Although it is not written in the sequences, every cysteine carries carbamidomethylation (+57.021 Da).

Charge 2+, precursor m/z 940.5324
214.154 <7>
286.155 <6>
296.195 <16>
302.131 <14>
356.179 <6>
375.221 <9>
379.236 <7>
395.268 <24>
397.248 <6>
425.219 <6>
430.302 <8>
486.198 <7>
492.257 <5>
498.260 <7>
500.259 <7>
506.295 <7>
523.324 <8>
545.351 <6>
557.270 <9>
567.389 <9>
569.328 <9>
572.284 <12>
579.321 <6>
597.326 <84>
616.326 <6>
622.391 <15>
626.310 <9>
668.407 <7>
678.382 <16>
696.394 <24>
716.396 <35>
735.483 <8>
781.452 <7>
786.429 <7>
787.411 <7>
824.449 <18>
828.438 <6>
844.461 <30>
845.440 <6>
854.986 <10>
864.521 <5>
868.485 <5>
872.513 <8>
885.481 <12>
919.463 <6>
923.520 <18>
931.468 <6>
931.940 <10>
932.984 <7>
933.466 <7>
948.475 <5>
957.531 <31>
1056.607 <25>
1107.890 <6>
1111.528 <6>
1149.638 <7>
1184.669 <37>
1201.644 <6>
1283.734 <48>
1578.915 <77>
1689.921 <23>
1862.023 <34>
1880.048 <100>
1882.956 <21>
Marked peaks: 430.302 [y_4], 716.396 [y_7], 844.461 [y_8], 957.531 [y_9], 1056.607 [y_10], 1184.669 [y_11], 1283.734 [y_12], 1578.915 [y_15], 302.131 [b_3], 498.260 [b_5], 597.326 [b_6], 696.394 [b_7], 824.449 [b_8], 923.520 [b_9], 781.452 [y_15-17^2+], 579.321 [b_6-18], 678.382 [b_7-18], 569.328 [a_6], 1880.048 [prec], 296.195 [internal PVV], 395.268 [internal PVVV], 523.324 [internal PVVVQ], 622.391 [internal PVVVQV]
Peptide call: TAEPVVVQVLQGDNAVLK
Est. probability: 0.99
PTMs: none | Calculated mass: 1879.0415 Da | Error: +4.7 ppm | Explained intensity: 65% | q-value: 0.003 | Protein: Nucleoside diphosphate kinase (ndk, B8GW43) | Measured neutral mass: 1879.050 Da | Order not fixed by the main ion series: T1-E3, P4-V5, G12-N14, A15-K18

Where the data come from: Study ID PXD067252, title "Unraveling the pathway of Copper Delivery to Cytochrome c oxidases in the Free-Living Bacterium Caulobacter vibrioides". Taxonomy: Caulobacter vibrioides NA1000. Recorded for this sample: strain: NA1000; material: whole cells. The protease used was trypsin. Recorded on timsTOF Pro.